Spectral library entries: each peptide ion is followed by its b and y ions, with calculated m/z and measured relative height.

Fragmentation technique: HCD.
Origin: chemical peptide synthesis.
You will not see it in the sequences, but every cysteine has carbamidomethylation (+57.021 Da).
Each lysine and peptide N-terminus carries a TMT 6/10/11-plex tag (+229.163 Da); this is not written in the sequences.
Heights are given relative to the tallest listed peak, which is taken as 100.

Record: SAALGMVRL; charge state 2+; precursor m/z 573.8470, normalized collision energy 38
132.102 16 y1
288.203 11 y2
317.202 31 b1
388.239 20 b2
459.276 38 b3
508.300 48 b8++
572.361 23 b4
575.333 14 y5
629.382 100 b5
688.417 9 y6
759.455 19 y7
760.422 96 b6
830.492 23 y8
859.491 24 b7

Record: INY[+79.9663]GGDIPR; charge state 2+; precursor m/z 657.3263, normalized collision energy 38
175.119 33 y1
272.172 61 y2
343.254 23 b1
385.256 100 y3
457.297 11 b2
500.283 3 y4
557.304 2 y5
614.326 4 y6
700.327 5 b3
757.348 4 b4
814.370 5 b5
929.397 81 b6
971.398 12 y8
1042.481 14 b7

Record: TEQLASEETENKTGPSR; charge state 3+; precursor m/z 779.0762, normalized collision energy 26
175.119 46 y1
331.218 46 b1
359.204 18 y3
416.225 45 y4
437.769 12 y6++
460.260 68 b2
494.790 78 y7++
517.273 37 y5
559.312 11 y8++
588.319 100 b3
609.836 82 y9++
674.357 51 y10++
701.403 82 b4
738.878 17 y11++
772.440 72 b5
782.394 35 y12++
817.913 57 y13++
859.472 34 b6
874.455 34 y14++
909.978 45 b12++
938.484 60 y15++
960.502 35 b13++
988.515 59 b7
989.012 25 b14++
1003.005 51 y16++
1081.055 97 b16++
1117.557 54 b8
1218.664 31 y9
1347.648 38 b10
1461.691 10 b11
1476.749 11 y11
1563.781 30 y12
1634.818 21 y13

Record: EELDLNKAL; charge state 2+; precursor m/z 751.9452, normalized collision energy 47
359.213 63 b1
488.255 71 b2
560.397 12 y3
601.339 18 b3
650.879 2 b7++
674.440 11 y4
686.398 1 b8++
716.366 100 b4
787.524 7 y5
829.450 13 b5
902.551 3 y6
943.493 13 b6

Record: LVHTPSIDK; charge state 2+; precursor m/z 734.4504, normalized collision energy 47
343.254 100 b1
376.276 49 y1
442.323 54 b2
491.303 13 y2
579.382 19 b3
604.387 6 y3
680.429 4 b4
691.419 6 y4
788.472 25 y5
889.519 5 y6

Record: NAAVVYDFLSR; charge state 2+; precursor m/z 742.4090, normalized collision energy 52
175.119 61 y1
262.151 16 y2
344.213 71 b1
375.235 6 y3
415.250 70 b2
486.287 100 b3
522.303 31 y4
585.356 55 b4
637.330 2 y5
684.424 14 b5
899.462 1 y7
962.514 4 b7

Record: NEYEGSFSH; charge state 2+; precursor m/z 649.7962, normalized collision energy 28
156.077 100 y1
243.109 36 y2
344.213 4 b1
390.177 6 y3
473.256 9 b2
477.209 3 y4
534.231 8 y5
636.319 10 b3
663.273 3 y6
765.362 21 b4
822.383 13 b5
909.415 46 b6
1056.484 50 b7
1143.516 93 b8

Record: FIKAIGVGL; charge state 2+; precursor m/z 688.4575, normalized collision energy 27
189.123 2 y2
288.192 1 y3
345.213 1 y4
377.239 6 b1
458.297 2 y5
459.812 8 b4++
490.323 4 b2
516.354 53 b5++
529.334 1 y6
544.865 23 b6++
594.399 100 b7++
622.910 29 b8++
847.581 2 b3
886.592 4 y7
918.618 1 b4
999.676 3 y8
1031.702 3 b5

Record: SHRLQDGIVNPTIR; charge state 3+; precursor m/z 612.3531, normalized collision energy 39
175.119 100 y1
243.655 4 y4++
288.203 11 y2
305.685 11 b3++
317.202 8 b1
362.227 11 b4++
435.264 10 y8++
454.261 12 b2
483.770 82 b6++
486.303 32 y4
512.280 36 b7++
568.822 52 b8++
600.346 28 y5
613.349 7 y11++
618.357 43 b9++
675.378 89 b10++
699.415 29 y6
759.929 7 y13++
774.428 6 b12++
830.970 8 b13++
869.520 56 y8
984.547 14 y9
1112.606 6 y10
1225.690 6 y11

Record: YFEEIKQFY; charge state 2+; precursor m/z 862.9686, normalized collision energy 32
182.081 2 y1
329.150 3 y2
393.234 48 b1
540.302 23 b2
634.868 58 b6++
669.345 30 b3
698.897 100 b7++
772.432 71 b8++
798.387 62 b4
814.466 49 y4
911.471 38 b5
927.550 27 y5
1056.593 28 y6
1185.635 25 y7
1268.729 5 b6
1332.704 49 y8

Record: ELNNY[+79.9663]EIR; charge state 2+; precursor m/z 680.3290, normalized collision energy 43
175.119 100 y1
288.203 77 y2
359.213 62 b1
417.246 5 y3
472.297 25 b2
586.340 33 b3
660.275 4 y4
700.383 45 b4
774.318 6 y5
888.361 6 y6
943.412 9 b5
1001.445 8 y7
1072.455 9 b6

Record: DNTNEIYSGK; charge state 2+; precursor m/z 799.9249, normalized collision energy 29
345.197 65 b1
376.276 24 y1
433.297 52 y2
459.240 26 b2
520.329 59 y3
560.288 23 b3
674.331 26 b4
683.393 100 y4
796.477 58 y5
803.373 85 b5
916.457 81 b6
925.519 15 y6
1039.562 30 y7
1079.521 49 b7
1140.610 17 y8
1166.553 21 b8
1223.574 13 b9
1254.653 46 y9

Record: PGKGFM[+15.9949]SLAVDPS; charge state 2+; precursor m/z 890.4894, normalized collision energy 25
203.103 4 y2
318.130 2 y3
646.875 6 b8++
682.394 10 b9++
731.928 22 b10++
789.442 100 b11++
837.968 2 b12++